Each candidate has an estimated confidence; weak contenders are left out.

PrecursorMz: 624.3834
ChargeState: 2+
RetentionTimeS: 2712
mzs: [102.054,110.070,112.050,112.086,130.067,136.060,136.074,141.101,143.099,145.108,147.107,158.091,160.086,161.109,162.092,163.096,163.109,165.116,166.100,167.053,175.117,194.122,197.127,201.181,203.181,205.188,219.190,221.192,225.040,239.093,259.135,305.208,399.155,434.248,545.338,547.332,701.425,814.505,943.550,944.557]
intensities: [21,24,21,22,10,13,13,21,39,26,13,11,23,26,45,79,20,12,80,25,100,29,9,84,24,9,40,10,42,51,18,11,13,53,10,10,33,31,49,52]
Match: (+304.21)-ELGVGLVTR 99%
Modified residues: an iTRAQ 8-plex tag on the N-terminus | Calculated mass: 1246.7552 Da | Mass error: -2.4 ppm | Cleavages seen: 4 of 8 | Protein's organism: Drosophila melanogaster | Observed mass: 1246.752 Da
Fragment matches:
  102.054 immonium E
  112.086 immonium R-17
  158.091 y1-17
  175.117 y1
  259.135 y2-17
  305.208 cleaved tag
  434.248 b1
  545.338 y5
  547.332 b2
  701.425 y7
  814.505 y8

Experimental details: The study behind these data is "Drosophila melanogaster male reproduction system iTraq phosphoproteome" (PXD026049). The sample was obtained from Drosophila melanogaster. The study asks how Wolbachia (wMel) infection changes the phosphoproteome of the male reproductive system of Drosophila melanogaster, in relation to spermatogenesis. Male reproductive systems from Wolbachia-infected flies and uninfected (Wolbachia-free) flies were compared in three biological replicates each using iTRAQ labelling and phosphopeptide enrichment. Sample details: material: male reproductive system (testis, accessory gland, ejaculatory duct, ejaculatory bulb); extract: TiO2 phosphopeptide enrichment; mixed conditions: Wolbachia wMel-infected and uninfected males, 3 replicates each. Proteins were subjected to digestion with trypsin. Recorded with HCD fragmentation (instrument: Q Exactive HF).